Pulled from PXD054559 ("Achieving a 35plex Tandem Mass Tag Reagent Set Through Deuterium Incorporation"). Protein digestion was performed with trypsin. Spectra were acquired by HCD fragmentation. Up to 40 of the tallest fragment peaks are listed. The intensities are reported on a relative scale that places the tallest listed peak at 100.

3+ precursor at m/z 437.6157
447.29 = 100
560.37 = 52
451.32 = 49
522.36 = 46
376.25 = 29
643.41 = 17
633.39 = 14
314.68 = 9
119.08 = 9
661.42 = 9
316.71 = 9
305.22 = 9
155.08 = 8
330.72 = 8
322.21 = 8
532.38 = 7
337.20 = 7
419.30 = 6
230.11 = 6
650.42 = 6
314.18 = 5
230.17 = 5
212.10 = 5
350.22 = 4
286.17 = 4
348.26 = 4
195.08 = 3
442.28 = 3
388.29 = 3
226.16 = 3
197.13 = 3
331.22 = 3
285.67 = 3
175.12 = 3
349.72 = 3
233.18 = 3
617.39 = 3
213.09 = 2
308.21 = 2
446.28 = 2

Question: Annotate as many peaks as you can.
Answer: y1 +K(tmtpro) (451.32); y1++ (226.16); y2 +A (522.36); y3 +Q (650.42); b1 +(tmtpro)-A (376.25); b2 +A (447.29); b3 +L (560.37); b4 +T (661.42); y3-NH3 (633.39); b4-H2O (643.41); a1 (348.26); a2 (419.30); a3 (532.38); int TQ-H2O (212.10); int TQ (230.11); whole tag (305.22)

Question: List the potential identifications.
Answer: (tmtpro)-AALTQAK(tmtpro) (secure, 99%)

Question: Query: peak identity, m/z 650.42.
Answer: The ion y3 accounts for m/z 650.42: the last 3 residues (QAK), charge 1+.